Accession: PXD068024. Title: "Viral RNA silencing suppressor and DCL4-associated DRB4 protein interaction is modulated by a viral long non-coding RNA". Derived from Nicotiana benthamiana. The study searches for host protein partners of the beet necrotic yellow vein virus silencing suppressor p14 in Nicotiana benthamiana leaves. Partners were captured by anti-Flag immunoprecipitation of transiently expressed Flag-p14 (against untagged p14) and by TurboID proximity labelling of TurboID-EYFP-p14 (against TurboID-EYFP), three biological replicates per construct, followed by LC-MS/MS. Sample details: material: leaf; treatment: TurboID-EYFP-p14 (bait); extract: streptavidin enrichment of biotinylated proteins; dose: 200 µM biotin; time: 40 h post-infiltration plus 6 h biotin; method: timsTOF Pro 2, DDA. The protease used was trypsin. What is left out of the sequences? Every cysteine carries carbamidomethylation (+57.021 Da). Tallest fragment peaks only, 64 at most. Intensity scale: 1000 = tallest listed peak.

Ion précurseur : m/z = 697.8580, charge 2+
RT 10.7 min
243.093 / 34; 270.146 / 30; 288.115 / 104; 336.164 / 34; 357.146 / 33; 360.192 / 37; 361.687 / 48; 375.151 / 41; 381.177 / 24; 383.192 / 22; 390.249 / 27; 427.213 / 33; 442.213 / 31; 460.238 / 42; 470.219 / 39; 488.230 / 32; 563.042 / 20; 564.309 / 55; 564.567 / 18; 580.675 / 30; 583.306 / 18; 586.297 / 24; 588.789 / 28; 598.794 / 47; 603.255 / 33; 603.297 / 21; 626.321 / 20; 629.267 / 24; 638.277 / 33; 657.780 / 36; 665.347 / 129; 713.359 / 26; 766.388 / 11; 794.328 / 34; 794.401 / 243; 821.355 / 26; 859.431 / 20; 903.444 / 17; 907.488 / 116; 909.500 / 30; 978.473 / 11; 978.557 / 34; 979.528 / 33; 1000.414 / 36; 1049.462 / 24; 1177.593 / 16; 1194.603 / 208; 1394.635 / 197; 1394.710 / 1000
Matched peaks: y3 390.249, y5 564.309, y6 665.347, y7 794.401, y8 907.488, y11 1194.603, b5 488.230, y11-NH3 1177.593, y11-H2O^2 588.789, b3-H2O 270.146, b5-H2O 470.219, b6-H2O 583.306, a5 460.238, prec 1394.710
First choice: SISEAIETSSSKR
Estimated probability: 0.99
Calculated mass: 1393.7049 Da | Mass error: -2.5 ppm | Bond coverage: 6 of 12 | Measured neutral mass: 1393.701 Da | Order not shown by the fragments: S1-I2, S3-A5, S11-R13